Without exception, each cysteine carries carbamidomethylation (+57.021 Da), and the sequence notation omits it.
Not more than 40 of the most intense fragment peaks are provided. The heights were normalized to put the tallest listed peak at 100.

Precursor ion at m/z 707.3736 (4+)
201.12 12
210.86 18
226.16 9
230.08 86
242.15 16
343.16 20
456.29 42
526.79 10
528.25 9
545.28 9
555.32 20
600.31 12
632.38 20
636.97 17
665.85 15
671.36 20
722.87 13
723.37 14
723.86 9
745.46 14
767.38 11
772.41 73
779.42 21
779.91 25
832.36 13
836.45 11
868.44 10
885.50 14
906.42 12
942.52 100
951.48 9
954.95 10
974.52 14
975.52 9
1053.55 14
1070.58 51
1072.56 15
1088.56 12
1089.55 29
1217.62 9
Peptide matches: {"SVPKEISPDTTLLDLQN(+0.98)NDISELRK": 0.45, "SVPKEISPDTTLLDLQNN(+0.98)DISELRK": 0.40}
Positional isomers that this scan does not fully resolve.
Precursor neutral mass: 2825.465 Da
Explained peaks (top candidate):
201.12 12 ?
210.86 18 ?
226.16 9 ?
230.08 86 ?
242.15 16 ?
343.16 20 NDI internal
456.29 42 ?
526.79 10 ?
528.25 9 ?
545.28 9 y9 2+
555.32 20 PKEIS internal
600.31 12 y10-H2O 2+
632.38 20 y5
636.97 17 ?
665.85 15 y11 2+
671.36 20 ?
722.87 13 ?
723.37 14 y12 2+
723.86 9 ?
745.46 14 y6
767.38 11 ?
772.41 73 ?
779.42 21 ?
779.91 25 y13 2+
832.36 13 ?
836.45 11 y14 2+
868.44 10 ?
885.50 14 ?
906.42 12 ?
942.52 100 ?
951.48 9 ?
954.95 10 ?
974.52 14 y8
975.52 9 ?
1053.55 14 ?
1070.58 51 ?
1072.56 15 ?
1088.56 12 ?
1089.55 29 y9
1217.62 9 y10

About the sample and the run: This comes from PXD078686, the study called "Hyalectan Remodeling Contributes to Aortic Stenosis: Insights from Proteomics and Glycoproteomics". Sample: Homo sapiens. Sample details: material: aortic valve leaflet; extract: 4 M guanidine hydrochloride extract (core matrisome), deglycosylated. For digestion, trypsin was used. The instrument in this experiment was Q Exactive HF; ions were fragmented by HCD.